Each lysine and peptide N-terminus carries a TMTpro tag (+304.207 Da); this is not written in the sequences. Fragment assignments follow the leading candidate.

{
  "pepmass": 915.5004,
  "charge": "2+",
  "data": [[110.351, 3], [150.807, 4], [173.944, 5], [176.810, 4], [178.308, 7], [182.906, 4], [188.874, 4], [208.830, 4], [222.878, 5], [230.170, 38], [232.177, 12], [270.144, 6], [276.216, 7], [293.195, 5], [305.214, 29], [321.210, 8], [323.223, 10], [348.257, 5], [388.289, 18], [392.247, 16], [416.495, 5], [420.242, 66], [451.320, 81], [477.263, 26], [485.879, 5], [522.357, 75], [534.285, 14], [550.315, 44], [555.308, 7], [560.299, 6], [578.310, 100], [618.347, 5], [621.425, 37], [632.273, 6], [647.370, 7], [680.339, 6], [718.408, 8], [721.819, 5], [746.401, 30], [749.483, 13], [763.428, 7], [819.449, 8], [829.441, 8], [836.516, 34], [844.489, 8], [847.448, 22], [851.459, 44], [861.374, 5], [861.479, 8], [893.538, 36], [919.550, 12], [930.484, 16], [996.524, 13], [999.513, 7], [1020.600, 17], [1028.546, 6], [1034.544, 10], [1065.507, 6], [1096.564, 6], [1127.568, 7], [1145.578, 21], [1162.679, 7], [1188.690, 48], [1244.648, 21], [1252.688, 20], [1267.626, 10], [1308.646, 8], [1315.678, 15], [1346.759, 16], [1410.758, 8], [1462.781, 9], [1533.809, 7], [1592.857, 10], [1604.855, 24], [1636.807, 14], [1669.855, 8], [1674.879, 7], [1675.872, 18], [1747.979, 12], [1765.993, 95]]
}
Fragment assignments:
y1+ +K: 451.320
y2+ +A: 522.357
y3+ +V: 621.425
y4+ +Q: 749.483
y5+ +S: 836.516
y9+: 1252.688
y11+ +GT: 1410.758
b1+ +D: 420.242
b2+ +G: 477.263
b3+ +T: 578.310
b5+ +PA: 746.401
b6+ +T: 847.448
b10+: 1308.646
y6-CH4SO+: 919.550
y7-CH4SO+: 1020.600
y7-NH3++: 534.285
y9-CH4SO+: 1188.690
y11-CH4SO+: 1346.759
b3-H2O+: 560.299
b6-H2O+: 829.441
b7-CH4SO+: 930.484
b9-CH4SO+: 1145.578
b10-CH4SO+: 1244.648
b11-CH4SO+: 1315.678
a1+: 392.247
a3+: 550.315
a5+: 718.408
a6+: 819.449
TPA internal: 270.144
PATM[Oxidation]SQ internal: 632.273
whole tag: 305.214
Interpretation: DGTPATM[Oxidation]SQVAK (confidence 99%)
Modified residues: oxidation on M7; Formula: C65[13C]14H134N16[15N]4O26S; Monoisotopic mass: 1828.9850 Da; Precursor mass error: +0.7 ppm; Share of listed intensity explained: 59%; Backbone bonds with an ion: 10 of 11; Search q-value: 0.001; Protein match: Cytochrome c1, heme protein, mitochondrial (Cyc1, Q9D0M3); Precursor neutral mass: 1828.986 Da

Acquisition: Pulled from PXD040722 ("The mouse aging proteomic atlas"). The sample under study is from Mus musculus. Sample details: strain: C57BL/6J; genotype: wild type; mixed in run: ages 6, 15, 24 and 30 months. Digestion of the proteins employed trypsin. The mass spectrometer was Orbitrap Fusion Lumos.